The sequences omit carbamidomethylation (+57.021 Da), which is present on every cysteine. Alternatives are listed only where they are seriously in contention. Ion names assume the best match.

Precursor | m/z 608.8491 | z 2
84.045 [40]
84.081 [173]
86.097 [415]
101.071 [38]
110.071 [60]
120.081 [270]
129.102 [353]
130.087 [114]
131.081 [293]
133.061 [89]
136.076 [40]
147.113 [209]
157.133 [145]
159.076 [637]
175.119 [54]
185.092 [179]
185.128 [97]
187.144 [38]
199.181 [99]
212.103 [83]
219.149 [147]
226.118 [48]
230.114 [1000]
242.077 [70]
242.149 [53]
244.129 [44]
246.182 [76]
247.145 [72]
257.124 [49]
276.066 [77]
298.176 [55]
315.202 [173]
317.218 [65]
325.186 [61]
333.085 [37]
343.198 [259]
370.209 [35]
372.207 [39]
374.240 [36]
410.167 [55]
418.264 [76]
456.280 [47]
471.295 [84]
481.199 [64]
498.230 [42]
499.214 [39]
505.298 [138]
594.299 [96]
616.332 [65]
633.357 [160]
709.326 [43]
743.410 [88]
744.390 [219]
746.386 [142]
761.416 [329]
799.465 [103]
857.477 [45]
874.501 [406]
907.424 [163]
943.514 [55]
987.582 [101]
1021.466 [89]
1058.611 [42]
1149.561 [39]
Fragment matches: 147.11 (y1), 246.18 (y2), 317.22 (y3), 418.26 (y4), 505.30 (y5), 633.36 (y6), 761.42 (y7), 874.50 (y8), 987.58 (y9), 1058.61 (y10), 159.08 (b2), 230.11 (b3), 343.20 (b4), 456.28 (b5), 129.10 (y1-18), 130.09 (y1-17), 616.33 (y6-17), 743.41 (y7-18), 744.39 (y7-17), 372.21 (y7-18^2+), 857.48 (y8-17), 212.10 (b3-18), 325.19 (b4-18), 131.08 (a2), 315.20 (a4), 157.13 (internal AL-28), 185.13 (internal AL), 242.15 (internal IQ), 257.12 (internal QQ), 370.21 (internal IQQ), 84.05 (immonium Q-17), 84.08 (immonium K-17), 86.10 (immonium L/I), 101.07 (immonium Q)
Candidates, best first: {"SAALIQQSTAVK": 0.99}
Chemical formula: C52H93N15O18
Monoisotopic mass: 1215.6823 Da
Precursor mass error: +1.1 ppm
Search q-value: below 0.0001

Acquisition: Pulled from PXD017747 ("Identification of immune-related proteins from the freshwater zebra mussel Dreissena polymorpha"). Biological source: Dreissena polymorpha. For digestion, trypsin was used. MS instrument: Q Exactive HF.